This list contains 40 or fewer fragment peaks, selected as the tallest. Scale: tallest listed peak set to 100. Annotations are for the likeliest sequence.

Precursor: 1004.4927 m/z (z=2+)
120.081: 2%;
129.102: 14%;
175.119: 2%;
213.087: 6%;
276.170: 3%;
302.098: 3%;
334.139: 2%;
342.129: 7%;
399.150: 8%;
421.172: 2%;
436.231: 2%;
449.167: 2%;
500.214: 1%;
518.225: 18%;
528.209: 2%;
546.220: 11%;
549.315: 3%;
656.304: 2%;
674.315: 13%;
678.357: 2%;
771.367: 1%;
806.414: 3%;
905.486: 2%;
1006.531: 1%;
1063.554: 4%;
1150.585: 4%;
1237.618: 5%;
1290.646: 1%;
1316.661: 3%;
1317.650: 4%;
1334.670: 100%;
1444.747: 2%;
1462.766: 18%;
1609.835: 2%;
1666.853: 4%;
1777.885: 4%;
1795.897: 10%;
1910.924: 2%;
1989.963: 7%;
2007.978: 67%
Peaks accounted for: 120.081 = immonium F, 175.119 = y1, 213.087 = b2, 276.170 = internal FK, 302.098 = internal DEG, 334.139 = internal EGF, 342.129 = b3, 399.150 = b4, 436.231 = y3, 449.167 = internal DEGF, 518.225 = a5, 528.209 = b5-18, 546.220 = b5, 549.315 = y4, 656.304 = b6-18, 674.315 = b6, 678.357 = y5, 771.367 = b7, 806.414 = y6, 905.486 = y7, 1006.531 = y8, 1063.554 = y9, 1150.585 = y10, 1237.618 = y11, 1316.661 = y12-18, 1317.650 = y12-17, 1334.670 = y12, 1444.747 = y13-18, 1462.766 = y13, 1609.835 = y14, 1666.853 = y15, 1777.885 = y16-18, 1795.897 = y16, 1910.924 = y17, 2007.978 = precursor
Putative peptide: PDEGFKPSSGTVQELNFR
Probability: 99%
Calculated mass: 2006.9698 Da
Mass error: +0.5 ppm
Backbone bonds with an ion: 16 of 17
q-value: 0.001
Observed mass: 2006.971 Da
Order not fixed by the main ion series: N16-F17

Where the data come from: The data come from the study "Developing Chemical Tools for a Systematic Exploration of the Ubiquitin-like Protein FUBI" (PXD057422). Sample origin: Homo sapiens. Sample details: strain: HEK293T; material: cell lysate pulldown; extract: neutravidin affinity pulldown. The digest was prepared with trypsin. MS used: Orbitrap Exploris 480. The peak lists were processed by MaxQuant, which moves fragments of known charge to their 1+ m/z.